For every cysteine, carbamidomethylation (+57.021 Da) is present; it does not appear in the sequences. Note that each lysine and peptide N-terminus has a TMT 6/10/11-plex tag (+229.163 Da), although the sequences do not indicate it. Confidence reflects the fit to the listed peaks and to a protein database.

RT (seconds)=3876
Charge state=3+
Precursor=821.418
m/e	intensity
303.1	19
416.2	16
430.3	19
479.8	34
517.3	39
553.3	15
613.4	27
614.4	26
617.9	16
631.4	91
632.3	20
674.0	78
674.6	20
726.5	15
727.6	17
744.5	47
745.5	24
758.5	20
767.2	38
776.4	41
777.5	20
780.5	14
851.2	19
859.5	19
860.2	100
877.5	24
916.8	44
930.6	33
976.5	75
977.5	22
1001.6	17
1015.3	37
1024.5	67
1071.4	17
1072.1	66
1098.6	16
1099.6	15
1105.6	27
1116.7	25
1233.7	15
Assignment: AEASGMTVEQLDADALNTIQR, almost certain
Mods: only the fixed ones
Elemental formula: C99[13C]4H173N28[15N]O38S
Theoretical neutral mass: 2461.2322 Da
Bonds covered: 14 of 20
Species: Pelagomonas calceolata
Neutral mass: 2461.232 Da
What each peak is: y2 (303.1) | y3 (416.2) | b2 (430.3) | y4 (517.3) | b9^2 (553.3) | y5-H2O (613.4) | y5 (631.4) | y5 M+1 (632.3) | b11^2 (674.0) | y6-H2O (726.5) | y6-NH3 (727.6) | y6 (744.5) | y6 M+1 (745.5) | b13^2 (767.2) | b6 (776.4) | b6 M+1 (777.5) | b15-H2O^2 (851.2) | b7-H2O (859.5) | b15^2 (860.2) | b7 (877.5) | b16^2 (916.8) | y8 (930.6) | b8 (976.5) | b8 M+1 (977.5) | y9 (1001.6) | b18-H2O^2 (1015.3) | b18^2 (1024.5) | y10-H2O (1098.6) | b9 (1105.6) | y10 (1116.7) | b10 (1233.7)

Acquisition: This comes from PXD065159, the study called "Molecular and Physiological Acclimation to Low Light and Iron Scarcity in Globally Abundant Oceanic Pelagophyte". The specimen is from Pelagomonas calceolata. The sample: strain: CCMP1756; material: cells; medium: Aquil synthetic seawater; mixed conditions: iron replete, deplete and resupply at high and low light, day and night, plus pooled reference; fraction: 3. Protein cleavage by trypsin. Instrument: LTQ Orbitrap Velos; fragmentation: CID. Fragments were measured at unit resolution, so match them within 0.5 m/z.